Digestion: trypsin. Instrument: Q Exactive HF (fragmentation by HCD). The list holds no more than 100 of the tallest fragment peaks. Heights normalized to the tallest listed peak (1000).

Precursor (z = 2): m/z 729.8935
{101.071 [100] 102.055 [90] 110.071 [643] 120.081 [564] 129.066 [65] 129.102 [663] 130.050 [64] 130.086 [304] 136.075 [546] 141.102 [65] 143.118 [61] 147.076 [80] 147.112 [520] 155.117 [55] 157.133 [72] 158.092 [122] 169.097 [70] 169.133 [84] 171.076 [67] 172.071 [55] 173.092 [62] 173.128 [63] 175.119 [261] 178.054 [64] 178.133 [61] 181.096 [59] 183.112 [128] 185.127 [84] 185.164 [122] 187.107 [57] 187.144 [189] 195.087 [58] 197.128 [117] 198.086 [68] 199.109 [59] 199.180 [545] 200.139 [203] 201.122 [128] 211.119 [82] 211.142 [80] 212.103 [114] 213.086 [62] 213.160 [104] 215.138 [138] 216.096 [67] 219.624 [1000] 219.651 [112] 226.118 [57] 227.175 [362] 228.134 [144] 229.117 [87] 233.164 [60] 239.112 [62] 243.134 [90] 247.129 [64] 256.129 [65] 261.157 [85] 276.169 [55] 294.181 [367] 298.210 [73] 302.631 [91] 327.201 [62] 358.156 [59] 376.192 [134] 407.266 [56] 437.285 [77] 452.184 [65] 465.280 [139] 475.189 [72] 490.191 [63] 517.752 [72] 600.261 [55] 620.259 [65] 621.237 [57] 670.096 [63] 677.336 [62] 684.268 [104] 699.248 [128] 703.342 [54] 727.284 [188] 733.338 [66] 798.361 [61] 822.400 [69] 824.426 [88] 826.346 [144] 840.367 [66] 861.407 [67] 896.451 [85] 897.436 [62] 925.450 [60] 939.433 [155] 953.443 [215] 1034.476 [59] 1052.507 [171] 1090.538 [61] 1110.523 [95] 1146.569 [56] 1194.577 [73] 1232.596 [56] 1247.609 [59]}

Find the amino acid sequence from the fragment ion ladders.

Precursor: m/z 729.8935; charge: 2+; neutral mass: 1457.772 Da.

y series, C-terminal end first, starting from the mass of water plus a proton (19.018):
y1 147.112: +128.094 = K
y2 294.181: +147.069 = F
y3 407.266: +113.085 = L/I
y(n) 896.451: +489.185 = a gap, not read here
y(n) 1090.538: +194.087 = a gap that could be G + H, or P + P
y(n) 1232.596: +142.058 = a mass that would fit A + A
Subtracting the last y ion from MH+: 226.18 = a mass that would fit L/I + L/I

Here is the b series, read from the N-terminus and starting from a proton (1.007):
b2 227.175: +226.168 = a mass that would fit L/I + L/I
b3 298.210: +71.035 = A
b(n) 822.400: +524.190 = a gap, not read here
b(n) 953.443: +131.043 = M
b(n) 1052.507: +99.064 = V
Interval from the last b ion to the full peptide (MH+ less H2O): 388.26 = a gap, not read here

b 298.210 plus y 1090.538 differs from the neutral mass plus two protons by 71.04 = A
b 822.400 plus y 896.451 differs from the neutral mass plus two protons by 259.06 = a gap, not read here

Sequence with mass gaps: [226.168]AA[194.087][259.06]MVLFK. Any L could be I.

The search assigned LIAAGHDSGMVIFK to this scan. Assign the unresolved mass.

226.168: LI, 226.168 by calculation
194.087: GH, 194.080 by calculation
259.06: DSG, 259.080 by calculation
The peptide's calculated mass is 1457.770 Da.

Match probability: 99%
Fragment assignments: 110.07 imm H; 120.08 imm F; 129.10 y1-H2O; 130.09 y1-NH3; 147.11 y1; 199.18 a2; 227.18 b2; 276.17 y2-H2O; 294.18 y2; 298.21 b3; 407.27 y3; 517.75 b11-H2O(2+); 822.40 b9; 896.45 y8; 925.45 a10; 953.44 b10; 1052.51 b11; 1090.54 y10; 1232.60 y12